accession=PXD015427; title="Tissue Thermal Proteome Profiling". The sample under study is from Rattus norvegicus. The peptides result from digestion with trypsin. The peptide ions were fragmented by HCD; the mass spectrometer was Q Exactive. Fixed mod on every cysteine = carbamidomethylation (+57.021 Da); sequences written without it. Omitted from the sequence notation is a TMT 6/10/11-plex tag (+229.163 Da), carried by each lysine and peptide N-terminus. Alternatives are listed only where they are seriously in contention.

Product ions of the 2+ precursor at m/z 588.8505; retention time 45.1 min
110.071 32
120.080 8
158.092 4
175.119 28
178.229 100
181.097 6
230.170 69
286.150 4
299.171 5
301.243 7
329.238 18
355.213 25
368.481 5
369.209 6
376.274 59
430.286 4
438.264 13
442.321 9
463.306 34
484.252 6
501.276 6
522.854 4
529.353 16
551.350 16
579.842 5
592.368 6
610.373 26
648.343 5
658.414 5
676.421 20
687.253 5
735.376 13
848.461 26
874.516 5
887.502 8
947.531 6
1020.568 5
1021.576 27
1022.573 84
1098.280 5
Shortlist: {"VLSFPTGAR": 0.99}
Mods: only the fixed ones | Theoretical neutral mass: 1175.6865 Da | Mass error: -0.1 ppm | Matched intensity: 35% | Cleavages seen: 6 of 8 | Protein match: SUPT20H like 2 (Supt20hl2, A0A8I6AQ58) | Location: 607-615 | Organism: Rattus norvegicus | Residues whose order the peaks leave open: P5-T6, G7-A8
Fragment matches: 175.119 y1, 501.276 y5, 648.343 y6, 735.376 y7, 848.461 y8, 329.238 b1, 442.321 b2, 529.353 b3, 676.421 b4, 874.516 b6, 158.092 y1-17, 286.150 y3-17, 484.252 y5-17, 658.414 b4-18, 301.243 a1, 579.842 prec-18(2+), 120.080 imm. F, 230.170 intact tag